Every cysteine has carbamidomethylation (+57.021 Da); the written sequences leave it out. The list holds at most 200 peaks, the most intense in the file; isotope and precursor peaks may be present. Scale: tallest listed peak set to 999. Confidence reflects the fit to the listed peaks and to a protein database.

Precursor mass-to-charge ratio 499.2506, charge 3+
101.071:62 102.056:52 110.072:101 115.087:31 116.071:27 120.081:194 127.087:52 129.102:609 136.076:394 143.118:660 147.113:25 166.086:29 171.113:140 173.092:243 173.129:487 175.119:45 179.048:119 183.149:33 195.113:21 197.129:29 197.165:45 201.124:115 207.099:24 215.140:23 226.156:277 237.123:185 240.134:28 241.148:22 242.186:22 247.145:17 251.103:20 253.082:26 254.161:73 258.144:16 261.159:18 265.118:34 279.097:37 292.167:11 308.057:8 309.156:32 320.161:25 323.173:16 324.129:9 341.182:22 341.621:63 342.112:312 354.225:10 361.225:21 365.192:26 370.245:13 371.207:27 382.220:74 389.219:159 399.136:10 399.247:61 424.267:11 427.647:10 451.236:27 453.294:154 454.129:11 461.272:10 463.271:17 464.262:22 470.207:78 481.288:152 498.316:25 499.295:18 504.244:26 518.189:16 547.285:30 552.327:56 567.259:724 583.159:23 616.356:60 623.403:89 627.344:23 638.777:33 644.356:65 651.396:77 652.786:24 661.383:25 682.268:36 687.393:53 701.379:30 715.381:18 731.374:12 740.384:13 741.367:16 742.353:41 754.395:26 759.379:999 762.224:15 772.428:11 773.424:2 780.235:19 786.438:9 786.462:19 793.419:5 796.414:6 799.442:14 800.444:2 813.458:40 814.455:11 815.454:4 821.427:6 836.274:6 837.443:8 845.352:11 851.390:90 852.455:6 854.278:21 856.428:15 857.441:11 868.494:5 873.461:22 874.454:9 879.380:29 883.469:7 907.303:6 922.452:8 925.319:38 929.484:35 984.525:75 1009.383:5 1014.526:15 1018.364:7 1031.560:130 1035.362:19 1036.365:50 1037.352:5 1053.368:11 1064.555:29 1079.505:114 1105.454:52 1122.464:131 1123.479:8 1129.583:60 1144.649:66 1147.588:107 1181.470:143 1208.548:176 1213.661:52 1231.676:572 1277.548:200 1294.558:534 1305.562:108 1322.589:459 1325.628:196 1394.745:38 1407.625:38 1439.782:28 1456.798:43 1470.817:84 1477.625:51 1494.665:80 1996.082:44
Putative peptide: GLPRQVYDPKYC
Certainty: 0.99
Modified residues: only the fixed ones; Molecular formula: C67H102N18O19S; Calculated mass: 1494.7289 Da; Share of listed intensity explained: 36%; From protein: Calponin-1 (Cnn1, Q08091); Location: 262-273; Measured neutral mass: 1494.730 Da
What each peak is: 179.048 y1 +C, 342.112 y2 +Y, 470.207 y3 +K, 567.259 y4 +P, 845.352 y6 +YD, 1325.628 y10, 171.113 b2 +GL, 424.267 b4 +PR, 552.327 b5 +Q, 651.396 b6 +V, 929.484 b8 +YD, 143.118 a2, 623.403 a6, 341.182 int(DPK), 382.220 int(PRQ), 389.219 int(PKY), 481.288 int(PRQV), 504.244 int(YDPK), 644.356 int(PRQVY), 759.379 int(PRQVYD), 101.071 imm Q, 136.076 imm Y

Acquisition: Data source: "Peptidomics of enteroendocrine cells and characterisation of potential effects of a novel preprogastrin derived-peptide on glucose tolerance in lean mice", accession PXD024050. The biological material was derived from Mus musculus. No digest: the peptides were measured without adding a protease. The instrument in this experiment was Q Exactive.